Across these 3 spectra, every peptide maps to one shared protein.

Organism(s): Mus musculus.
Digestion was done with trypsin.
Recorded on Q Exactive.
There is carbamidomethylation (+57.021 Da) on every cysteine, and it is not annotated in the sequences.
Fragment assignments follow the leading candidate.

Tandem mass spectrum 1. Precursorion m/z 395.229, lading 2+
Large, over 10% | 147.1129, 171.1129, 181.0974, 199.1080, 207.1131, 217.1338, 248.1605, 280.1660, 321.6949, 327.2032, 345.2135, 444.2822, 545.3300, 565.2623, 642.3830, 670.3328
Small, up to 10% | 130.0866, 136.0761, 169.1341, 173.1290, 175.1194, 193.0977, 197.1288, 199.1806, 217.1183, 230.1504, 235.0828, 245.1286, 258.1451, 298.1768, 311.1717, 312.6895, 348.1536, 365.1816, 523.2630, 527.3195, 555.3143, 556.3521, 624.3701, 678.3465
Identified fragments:
  345.2135 y(3)+
  321.6949 y(6)++
  545.3300 y(5)+
  642.3830 y(6)+
  444.2822 y(4)+
  199.1080 internal PT
  147.1129 y(1)+
  280.1660 internal PTV-H2O
  181.0974 internal PT-H2O
  327.2032 y(3)-H2O+
  171.1129 internal PT-CO
  248.1605 y(2)+
  217.1338 a(2)+
  130.0866 y(1)-NH3+
  298.1768 internal PTV
  245.1286 b(2)+
  230.1504 y(2)-H2O+
  624.3701 y(6)-H2O+
  312.6895 y(6)-H2O++
  527.3195 y(5)-H2O+
  197.1288 internal VP
  169.1341 internal VP-CO
Ranked matches: {"FPTVPTK": 0.99}

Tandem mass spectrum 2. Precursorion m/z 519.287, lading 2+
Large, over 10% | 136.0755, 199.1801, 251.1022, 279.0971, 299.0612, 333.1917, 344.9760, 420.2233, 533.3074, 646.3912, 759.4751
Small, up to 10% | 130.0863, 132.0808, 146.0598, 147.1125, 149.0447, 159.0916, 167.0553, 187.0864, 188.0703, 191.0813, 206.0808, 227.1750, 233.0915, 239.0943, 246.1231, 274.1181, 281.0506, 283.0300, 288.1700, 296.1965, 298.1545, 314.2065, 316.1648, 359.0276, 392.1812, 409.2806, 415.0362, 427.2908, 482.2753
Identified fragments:
  251.1022 a(2)+
  420.2233 y(3)+
  646.3912 y(5)+
  533.3074 y(4)+
  279.0971 b(2)+
  759.4751 y(6)+
  333.1917 y(2)+
  136.0755 immonium Y
  199.1801 internal II-CO
  159.0916 immonium W
  147.1125 y(1)+
  227.1750 internal II
  246.1231 internal SW-CO
  392.1812 b(3)+
  274.1181 internal SW
  314.2065 internal IIS
  130.0863 y(1)-NH3+
  296.1965 internal IIS-H2O
  316.1648 y(2)-NH3+
  427.2908 internal IIIS
Ranked matches: {"DYIIISWK": 0.99}

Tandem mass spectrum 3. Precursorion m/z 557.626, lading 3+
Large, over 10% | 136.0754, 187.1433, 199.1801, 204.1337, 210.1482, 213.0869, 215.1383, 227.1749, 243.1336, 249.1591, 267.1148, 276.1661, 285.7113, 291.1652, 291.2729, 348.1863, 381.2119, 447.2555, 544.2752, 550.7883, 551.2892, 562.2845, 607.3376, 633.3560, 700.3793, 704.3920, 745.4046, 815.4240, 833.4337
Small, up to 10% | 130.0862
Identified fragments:
  447.2555 y(5)+
  348.1863 y(4)+
  136.0754 immonium Y
  833.4337 y(9)+
  215.1383 a(2)+
  633.3560 y(7)+
  204.1337 y(2)+
  243.1336 b(2)+
  704.3920 y(8)+
  291.1652 y(3)+
  381.2119 b(4)-H2O+
  815.4240 y(9)-H2O+
  562.2845 b(5)+
  544.2752 b(5)-H2O+
  130.0862 y(1)-NH3+
Ranked matches: {"ELVGYYIEASVVGSGK": 0.99}

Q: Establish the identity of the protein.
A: Myomesin-1 (Myom1, Q62234).